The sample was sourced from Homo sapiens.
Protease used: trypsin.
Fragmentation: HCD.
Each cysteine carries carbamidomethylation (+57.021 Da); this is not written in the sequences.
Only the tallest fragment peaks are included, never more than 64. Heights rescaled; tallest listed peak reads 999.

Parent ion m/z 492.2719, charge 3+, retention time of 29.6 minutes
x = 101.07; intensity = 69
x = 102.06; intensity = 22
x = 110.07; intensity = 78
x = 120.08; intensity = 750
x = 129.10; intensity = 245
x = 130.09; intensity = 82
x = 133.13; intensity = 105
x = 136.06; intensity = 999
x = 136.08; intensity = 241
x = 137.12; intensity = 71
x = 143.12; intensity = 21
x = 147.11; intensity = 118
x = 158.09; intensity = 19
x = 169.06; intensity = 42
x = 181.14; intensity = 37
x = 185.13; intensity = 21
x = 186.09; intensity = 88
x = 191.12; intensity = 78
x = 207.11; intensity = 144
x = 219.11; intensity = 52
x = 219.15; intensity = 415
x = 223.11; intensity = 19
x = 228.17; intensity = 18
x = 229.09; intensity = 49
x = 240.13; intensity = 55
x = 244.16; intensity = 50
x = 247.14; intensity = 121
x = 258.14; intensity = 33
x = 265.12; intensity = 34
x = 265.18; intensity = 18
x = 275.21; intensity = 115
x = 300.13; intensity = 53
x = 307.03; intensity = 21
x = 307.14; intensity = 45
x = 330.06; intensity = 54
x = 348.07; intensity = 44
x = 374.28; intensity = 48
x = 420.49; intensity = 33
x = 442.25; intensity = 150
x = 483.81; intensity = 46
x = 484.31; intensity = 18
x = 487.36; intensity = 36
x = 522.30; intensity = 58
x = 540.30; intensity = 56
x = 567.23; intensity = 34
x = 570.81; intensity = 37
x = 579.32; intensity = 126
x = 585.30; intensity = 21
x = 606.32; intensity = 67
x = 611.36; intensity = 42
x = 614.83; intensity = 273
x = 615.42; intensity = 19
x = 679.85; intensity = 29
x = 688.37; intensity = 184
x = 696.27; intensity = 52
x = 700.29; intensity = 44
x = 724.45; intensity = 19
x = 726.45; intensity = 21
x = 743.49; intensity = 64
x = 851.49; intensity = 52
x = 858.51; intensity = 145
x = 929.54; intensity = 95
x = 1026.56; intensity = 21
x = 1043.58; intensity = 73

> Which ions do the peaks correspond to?
120.08 [F immonium], 219.15 [a2], 614.83 [y11^2+], 129.10 [y1-H2O], 688.37 [y12^2+], 858.51 [y7], 579.32 [y10^2+], 247.14 [b2], 147.11 [y1], 275.21 [y2], 929.54 [y8], 186.09 [internal AN], 130.09 [y1-NH3], 191.12 [internal FA-CO], 1043.58 [y9], 101.07 [Q immonium], 606.32 [y11-NH3^2+], 522.30 [y9^2+], 300.13 [internal ANN], 219.11 [internal FA], 229.09 [internal NN], 374.28 [y3], 570.81 [y10-NH3^2+], 487.36 [y4], 679.85 [y12-NH3^2+], 726.45 [y6-NH3], 1026.56 [y9-NH3], 615.42 [y5], 158.09 [internal AN-CO], 228.17 [internal VK]

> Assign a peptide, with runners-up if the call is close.
1. VFANNADQQLVKK (confidence 99%)

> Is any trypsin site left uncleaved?
Total missed: 1 (after K12).